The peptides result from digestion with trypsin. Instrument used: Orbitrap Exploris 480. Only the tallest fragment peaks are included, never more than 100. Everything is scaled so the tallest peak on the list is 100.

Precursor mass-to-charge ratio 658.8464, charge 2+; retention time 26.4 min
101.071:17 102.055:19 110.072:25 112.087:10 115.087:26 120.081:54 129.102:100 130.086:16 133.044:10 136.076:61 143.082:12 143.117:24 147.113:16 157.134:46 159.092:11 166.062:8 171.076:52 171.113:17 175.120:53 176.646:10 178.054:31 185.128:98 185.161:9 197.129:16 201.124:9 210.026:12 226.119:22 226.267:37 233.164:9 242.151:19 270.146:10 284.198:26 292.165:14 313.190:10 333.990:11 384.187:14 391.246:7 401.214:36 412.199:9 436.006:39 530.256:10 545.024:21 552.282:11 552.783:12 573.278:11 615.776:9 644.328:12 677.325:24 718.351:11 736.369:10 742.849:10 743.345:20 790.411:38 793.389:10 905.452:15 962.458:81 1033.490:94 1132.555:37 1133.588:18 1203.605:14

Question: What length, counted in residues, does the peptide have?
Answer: Residue count: 12.

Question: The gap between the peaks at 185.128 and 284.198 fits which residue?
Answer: A residue mass of 99.068, that of valine (V), matches the observed gap of 99.070.

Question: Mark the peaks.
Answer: 102.055 is E immonium | 112.087 is R-NH3 immonium | 120.081 is F immonium | 143.117 is int(AV-CO) | 157.134 is a2 | 171.113 is int(AV) | 175.120 is y1 | 185.128 is b2 | 242.151 is int(AVA) | 284.198 is b3 | 384.187 is y3-NH3 | 401.214 is y3 | 530.256 is y4 | 677.325 is y5 | 790.411 is y6 | 905.452 is y7 | 962.458 is y8 | 1033.490 is y9 | 1132.555 is y10 | 1203.605 is y11

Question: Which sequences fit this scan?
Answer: IAVAGDLFQ(deam)PER
Certainty: 99%

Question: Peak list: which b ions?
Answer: b2 and b3.

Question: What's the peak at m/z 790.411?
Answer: The signal at m/z 790.411 is annotated y6: the last 6 residues (LFQPER), charge 1+.

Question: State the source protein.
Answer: Growth arrest-specific protein 6 (GAS6, Q14393), residues 403 to 414.

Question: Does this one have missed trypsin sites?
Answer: None were missed.